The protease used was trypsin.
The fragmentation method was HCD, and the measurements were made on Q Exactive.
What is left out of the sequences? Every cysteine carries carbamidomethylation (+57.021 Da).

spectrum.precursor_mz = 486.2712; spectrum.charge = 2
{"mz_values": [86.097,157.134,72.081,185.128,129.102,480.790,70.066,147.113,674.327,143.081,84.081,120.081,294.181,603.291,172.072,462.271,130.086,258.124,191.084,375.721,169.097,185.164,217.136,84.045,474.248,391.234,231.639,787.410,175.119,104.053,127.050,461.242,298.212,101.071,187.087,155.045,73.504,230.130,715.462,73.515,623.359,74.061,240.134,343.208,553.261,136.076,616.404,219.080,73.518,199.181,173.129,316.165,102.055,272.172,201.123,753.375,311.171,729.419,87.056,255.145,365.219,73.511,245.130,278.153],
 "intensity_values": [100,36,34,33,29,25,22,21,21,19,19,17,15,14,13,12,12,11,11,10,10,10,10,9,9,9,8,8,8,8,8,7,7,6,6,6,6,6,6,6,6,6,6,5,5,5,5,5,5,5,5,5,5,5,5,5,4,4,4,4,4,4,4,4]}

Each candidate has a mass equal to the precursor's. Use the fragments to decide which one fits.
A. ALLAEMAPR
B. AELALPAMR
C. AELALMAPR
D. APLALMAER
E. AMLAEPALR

Answer: A
b and y ion matches: 9 for A, 2 for B, 4 for C, 2 for D and 2 for E.

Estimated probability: 0.99
Peaks accounted for:
* 70.07 = Imm-P
* 84.05 = Imm-E-H2O
* 86.10 = Imm-L/I
* 102.06 = Imm-E
* 104.05 = Imm-M
* 157.13 = a2
* 175.12 = y1
* 185.13 = b2
* 255.15 = y2-NH3
* 272.17 = y2
* 298.21 = b3
* 343.21 = y3
* 474.25 = y4
* 603.29 = y5
* 674.33 = y6
* 787.41 = y7